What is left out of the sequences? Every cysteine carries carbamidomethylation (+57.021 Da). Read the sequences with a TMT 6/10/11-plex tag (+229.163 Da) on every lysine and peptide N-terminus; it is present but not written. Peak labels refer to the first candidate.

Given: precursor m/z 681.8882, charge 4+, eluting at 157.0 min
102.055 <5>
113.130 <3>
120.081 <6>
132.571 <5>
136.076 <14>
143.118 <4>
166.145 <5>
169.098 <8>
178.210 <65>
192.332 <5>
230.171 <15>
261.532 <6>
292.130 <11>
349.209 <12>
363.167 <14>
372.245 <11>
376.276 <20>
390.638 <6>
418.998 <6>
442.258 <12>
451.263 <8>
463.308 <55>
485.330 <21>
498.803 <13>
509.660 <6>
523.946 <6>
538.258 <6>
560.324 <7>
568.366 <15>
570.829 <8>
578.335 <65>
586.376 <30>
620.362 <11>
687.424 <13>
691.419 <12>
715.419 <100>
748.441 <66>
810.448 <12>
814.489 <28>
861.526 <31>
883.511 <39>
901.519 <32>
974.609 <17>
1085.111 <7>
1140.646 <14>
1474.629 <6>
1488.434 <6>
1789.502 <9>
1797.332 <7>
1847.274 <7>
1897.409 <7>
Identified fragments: 715.419 [b5]; 748.441 [y5]; 578.335 [y3]; 463.308 [y2]; 883.511 [b7-H2O]; 901.519 [b7]; 861.526 [y6]; 586.376 [b4]; 814.489 [b6]; 485.330 [b3]; 376.276 [y1]; 974.609 [y7]; 230.171 [whole tag]; 568.366 [b4-H2O]; 363.167 [YQA internal]; 136.076 [imm(Y)]; 1140.646 [b10-H2O]; 687.424 [a5]; 691.419 [y4]; 292.130 [YQ internal]; 372.245 [b2]; 560.324 [y3-H2O]; 102.055 [imm(E)]
Top hit: AALTEVSLGSVYQAMILGLDSK [secure]
Chemical formula: C116[13C]8H208N26[15N]2O37S
Calculated monoisotopic mass: 2723.5185 Da
Bonds covered: 13 of 21
Protein: Vitellogenin domain-containing protein (APOB, A0ABI7X5H2)
Location: 1698-1719
Neutral mass: 2723.524 Da
Order not fixed by the main ion series: A1-A2, L8-M15

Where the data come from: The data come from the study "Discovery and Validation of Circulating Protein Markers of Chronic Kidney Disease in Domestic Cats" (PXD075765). Taxonomy: Felis catus. The digest was prepared with trypsin. The mass spectrometer used for acquisition was Orbitrap Fusion Lumos.